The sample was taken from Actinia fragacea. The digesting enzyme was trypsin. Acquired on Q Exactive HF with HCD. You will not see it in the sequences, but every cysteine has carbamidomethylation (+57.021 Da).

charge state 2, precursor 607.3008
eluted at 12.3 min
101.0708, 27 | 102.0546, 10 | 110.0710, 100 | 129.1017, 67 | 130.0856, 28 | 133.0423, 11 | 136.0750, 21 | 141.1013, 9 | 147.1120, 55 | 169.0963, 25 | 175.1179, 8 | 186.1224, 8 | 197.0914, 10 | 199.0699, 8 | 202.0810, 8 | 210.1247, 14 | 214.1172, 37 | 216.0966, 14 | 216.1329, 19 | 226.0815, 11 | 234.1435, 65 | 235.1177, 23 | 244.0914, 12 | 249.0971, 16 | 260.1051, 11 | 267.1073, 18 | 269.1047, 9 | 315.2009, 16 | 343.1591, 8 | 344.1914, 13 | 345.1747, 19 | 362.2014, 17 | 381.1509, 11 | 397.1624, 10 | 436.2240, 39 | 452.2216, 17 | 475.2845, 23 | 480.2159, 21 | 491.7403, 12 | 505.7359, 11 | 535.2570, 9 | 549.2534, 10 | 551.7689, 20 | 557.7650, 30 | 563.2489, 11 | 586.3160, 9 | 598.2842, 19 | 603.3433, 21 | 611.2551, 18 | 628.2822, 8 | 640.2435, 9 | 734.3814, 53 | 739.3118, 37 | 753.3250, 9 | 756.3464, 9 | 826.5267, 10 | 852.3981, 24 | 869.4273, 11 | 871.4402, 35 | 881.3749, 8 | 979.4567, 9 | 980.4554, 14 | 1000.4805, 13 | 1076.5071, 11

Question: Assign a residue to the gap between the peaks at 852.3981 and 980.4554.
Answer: It works out to 128.0573, which fits glutamine (Q) (residue mass 128.0586).

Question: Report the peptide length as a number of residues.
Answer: 10 residues long.

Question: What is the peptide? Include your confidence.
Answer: VNEHMQLQSK
Assignment confidence: 0.99

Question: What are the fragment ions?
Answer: 147.1120 y(1)+, 234.1435 y(2)+, 362.2014 y(3)+, 475.2845 y(4)+, 603.3433 y(5)+, 734.3814 y(6)+, 871.4402 y(7)+, 436.2240 y(7)++, 1000.4805 y(8)+, 557.7650 y(9)++, 214.1172 b(2)+, 343.1591 b(3)+, 480.2159 b(4)+, 611.2551 b(5)+, 739.3118 b(6)+, 852.3981 b(7)+, 980.4554 b(8)+, 129.1017 y(1)-H2O+, 130.0856 y(1)-NH3+, 216.1329 y(2)-H2O+, 344.1914 y(3)-H2O+, 345.1747 y(3)-NH3+, 586.3160 y(5)-NH3+, 491.7403 y(8)-H2O++, 549.2534 y(9)-NH3++, 197.0914 b(2)-NH3+, 186.1224 a(2)+, 452.2216 a(4)+, 216.0966 int QS, 226.0815 int NE-H2O, 244.0914 int NE, 249.0971 int EH-H2O, 260.1051 int MQ, 267.1073 int EH, 269.1047 int HM, 381.1509 int NEH, 397.1624 int HMQ, 101.0708 immonium Q, 102.0546 immonium E, 110.0710 immonium H

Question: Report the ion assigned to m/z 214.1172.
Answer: Ion b(2)+ is the peak at m/z 214.1172: the first 2 residues (VN), charge 1+.

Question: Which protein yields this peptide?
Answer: Rootletin-like isoform X1 (LOC116290534, A0A6P8HCS5, Actinia tenebrosa), residues 412 to 421.

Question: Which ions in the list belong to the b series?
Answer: b2, b3, b4, b5, b6, b7 and b8.

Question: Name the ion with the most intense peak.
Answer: That peak, m/z 110.0710, is immonium H: the immonium ion of histidine.